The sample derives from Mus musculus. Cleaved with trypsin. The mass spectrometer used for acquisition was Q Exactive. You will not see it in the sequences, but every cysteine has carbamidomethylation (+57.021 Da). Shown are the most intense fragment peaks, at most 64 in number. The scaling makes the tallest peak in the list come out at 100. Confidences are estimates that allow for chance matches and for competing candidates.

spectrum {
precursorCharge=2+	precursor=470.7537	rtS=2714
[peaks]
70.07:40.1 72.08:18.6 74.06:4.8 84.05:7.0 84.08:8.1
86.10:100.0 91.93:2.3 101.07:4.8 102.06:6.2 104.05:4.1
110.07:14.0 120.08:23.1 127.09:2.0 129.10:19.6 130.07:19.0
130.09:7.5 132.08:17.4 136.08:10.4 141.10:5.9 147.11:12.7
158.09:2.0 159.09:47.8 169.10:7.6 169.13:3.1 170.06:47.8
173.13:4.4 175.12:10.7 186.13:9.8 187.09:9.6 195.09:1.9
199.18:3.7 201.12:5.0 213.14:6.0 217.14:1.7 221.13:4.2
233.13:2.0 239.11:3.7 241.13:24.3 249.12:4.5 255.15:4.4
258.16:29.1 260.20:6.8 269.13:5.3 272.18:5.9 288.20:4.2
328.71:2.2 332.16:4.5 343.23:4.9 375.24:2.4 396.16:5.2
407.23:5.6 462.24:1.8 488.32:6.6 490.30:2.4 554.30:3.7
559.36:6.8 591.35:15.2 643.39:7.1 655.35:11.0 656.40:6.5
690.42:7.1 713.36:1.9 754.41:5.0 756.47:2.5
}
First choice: WVTFM(ox)LK, 99%
Modified residues: oxidation on M5; Formula: C46H69N9O10S; Error: +4.3 ppm; Explained intensity: 53%; Cleavages seen: 6 of 6; Source protein: Myoferlin (Myof, Q69ZN7); Taxon: Mus musculus; Residues whose order the peaks leave open: none
Marked peaks: imm. V = 72.08, imm. T = 74.06, imm. K-NH3 = 84.08, imm. L/I = 86.10, imm. M = 104.05, imm. F = 120.08, y1-H2O = 129.10, y1-NH3 = 130.09, y1 = 147.11, imm. W = 159.09, int VT-CO = 173.13, int VT = 201.12, int TF-CO = 221.13, int TF = 249.12, a2 = 258.16, y2 = 260.20, y3-CH4SO = 343.23, int TFM(ox) = 396.16, y3 = 407.23, p-NH3^2 = 462.24, y4-CH4SO = 490.30, y4 = 554.30, y5-CH4SO = 591.35, y5 = 655.35, y6-CH4SO = 690.42, y6 = 754.41